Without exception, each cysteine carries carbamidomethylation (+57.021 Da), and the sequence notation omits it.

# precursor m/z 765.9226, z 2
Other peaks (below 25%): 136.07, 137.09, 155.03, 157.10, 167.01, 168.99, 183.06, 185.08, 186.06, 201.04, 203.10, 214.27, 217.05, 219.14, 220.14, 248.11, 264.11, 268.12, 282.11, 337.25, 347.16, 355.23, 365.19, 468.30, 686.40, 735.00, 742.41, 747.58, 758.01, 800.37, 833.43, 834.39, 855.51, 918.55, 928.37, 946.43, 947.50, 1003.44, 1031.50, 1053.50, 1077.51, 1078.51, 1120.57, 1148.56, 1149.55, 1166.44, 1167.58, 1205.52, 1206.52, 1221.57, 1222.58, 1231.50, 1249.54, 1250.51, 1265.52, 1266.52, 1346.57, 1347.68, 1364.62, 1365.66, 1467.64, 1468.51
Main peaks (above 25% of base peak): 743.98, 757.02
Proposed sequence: R[+10.0083]VVYSAFLMATPR[+10.0083]
Certainty: 99%
Other possibilities: -
Modifications: a heavy SILAC label on R1 and a heavy SILAC label on R13; Chemical formula: C57[13C]12H111N11[15N]8O17S; Calculated mass: 1529.8291 Da; Error: +1.0 ppm; Share of listed intensity explained: 59%; Cleavages seen: 11 of 12; Organism: Homo sapiens
What each peak is:
mz,ion
136.07,immonium Y
167.01,y_1-H2O
185.08,y_1
248.11,b_2-H2O
264.11,y_2-H2O
282.11,y_2
337.25,a_3
347.16,b_3-H2O
365.19,b_3
686.40,b_6
757.02,parent-H2O++
833.43,b_7
834.39,b_7 13C
918.55,a_8
928.37,b_8-H2O
946.43,b_8
947.50,b_8 13C
1003.44,y_9
1077.51,b_9
1120.57,a_10
1148.56,b_10
1166.44,y_10
1167.58,y_10 13C
1221.57,a_11
1231.50,b_11-H2O
1249.54,b_11
1250.51,b_11 13C
1265.52,y_11
1266.52,y_11 13C
1364.62,y_12
1365.66,y_12 13C

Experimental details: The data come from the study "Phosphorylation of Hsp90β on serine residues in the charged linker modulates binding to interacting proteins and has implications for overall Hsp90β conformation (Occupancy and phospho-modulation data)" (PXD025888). Sample organism: Homo sapiens. Acquisition instrument: Orbitrap Fusion. Fragment m/z values are accurate only to about 0.5.